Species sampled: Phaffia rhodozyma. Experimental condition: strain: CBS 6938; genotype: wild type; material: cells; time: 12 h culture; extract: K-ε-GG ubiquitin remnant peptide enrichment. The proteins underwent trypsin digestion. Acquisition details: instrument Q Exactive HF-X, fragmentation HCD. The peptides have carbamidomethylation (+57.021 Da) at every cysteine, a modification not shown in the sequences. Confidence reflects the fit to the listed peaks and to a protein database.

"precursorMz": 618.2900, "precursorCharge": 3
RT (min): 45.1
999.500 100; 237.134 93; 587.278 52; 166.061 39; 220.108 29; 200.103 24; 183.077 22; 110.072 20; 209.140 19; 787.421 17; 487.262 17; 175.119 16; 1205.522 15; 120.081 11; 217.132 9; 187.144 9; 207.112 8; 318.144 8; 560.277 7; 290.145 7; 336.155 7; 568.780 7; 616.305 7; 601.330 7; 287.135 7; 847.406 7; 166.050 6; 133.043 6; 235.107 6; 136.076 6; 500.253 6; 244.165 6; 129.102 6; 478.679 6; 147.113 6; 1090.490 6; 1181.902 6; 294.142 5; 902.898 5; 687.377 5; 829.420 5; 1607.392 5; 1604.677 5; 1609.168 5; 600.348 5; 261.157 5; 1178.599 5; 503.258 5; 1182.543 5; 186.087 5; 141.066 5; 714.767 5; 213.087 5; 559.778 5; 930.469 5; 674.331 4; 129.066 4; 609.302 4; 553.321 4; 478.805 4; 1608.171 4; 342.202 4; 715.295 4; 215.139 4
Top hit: AQSFTIDCTK[+114.0429]PAEDR (secure)
Modifications: a diglycine remnant of ubiquitin on K10
Theoretical neutral mass: 1851.8421 Da
Precursor error: +3.3 ppm
Matched intensity: 26%
Bonds covered: 9 of 14
Precursor neutral mass: 1851.848 Da
Stretches of unproven order: A1-Q2, F4-I6, P11-E13
Labelled peaks: y5 = 587.278, b2 = 200.103, b2-NH3 = 183.077, y1 = 175.119, y9 = 1205.522, imm F = 120.081, int(SFT-H2O) = 318.144, y2 = 290.145, int(SFT) = 336.155, b3 = 287.135, imm C(cam) = 133.043, y8 = 1090.490, y5 2+ = 294.142, y6 = 829.420, y7 = 930.469